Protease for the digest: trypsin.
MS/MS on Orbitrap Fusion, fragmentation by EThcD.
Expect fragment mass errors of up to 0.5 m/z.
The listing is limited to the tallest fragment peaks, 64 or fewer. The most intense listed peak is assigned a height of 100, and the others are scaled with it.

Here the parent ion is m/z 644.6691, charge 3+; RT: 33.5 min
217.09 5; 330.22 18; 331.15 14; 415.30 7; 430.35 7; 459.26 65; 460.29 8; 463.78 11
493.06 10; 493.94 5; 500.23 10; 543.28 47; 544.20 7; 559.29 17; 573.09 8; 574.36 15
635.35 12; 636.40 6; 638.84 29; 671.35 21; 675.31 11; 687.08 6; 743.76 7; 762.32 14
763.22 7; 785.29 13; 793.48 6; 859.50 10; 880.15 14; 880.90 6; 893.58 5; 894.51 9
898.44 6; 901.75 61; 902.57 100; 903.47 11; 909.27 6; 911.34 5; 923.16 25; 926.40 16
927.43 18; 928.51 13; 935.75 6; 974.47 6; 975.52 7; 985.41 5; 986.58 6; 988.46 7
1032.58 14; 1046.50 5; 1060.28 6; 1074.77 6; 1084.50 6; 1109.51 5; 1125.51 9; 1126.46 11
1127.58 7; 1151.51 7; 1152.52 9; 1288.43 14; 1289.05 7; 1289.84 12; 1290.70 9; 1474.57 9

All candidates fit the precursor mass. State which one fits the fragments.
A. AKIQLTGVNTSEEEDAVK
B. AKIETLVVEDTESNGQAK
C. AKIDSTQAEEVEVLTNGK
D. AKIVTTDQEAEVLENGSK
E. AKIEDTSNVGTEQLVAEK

Answer: E

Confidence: 99%
Peak annotations: {"559.29": "y5", "974.47": "y9", "331.15": "z3", "543.28": "z5", "671.35": "z6", "1474.57": "z14", "923.16": "z17^2", "217.09": "c2", "330.22": "c3", "459.26": "c4", "574.36": "c5", "675.31": "c6", "762.32": "c7", "975.52": "c9", "1032.58": "c10", "901.75": "c17^2", "638.84": "precursor-H2O^3"}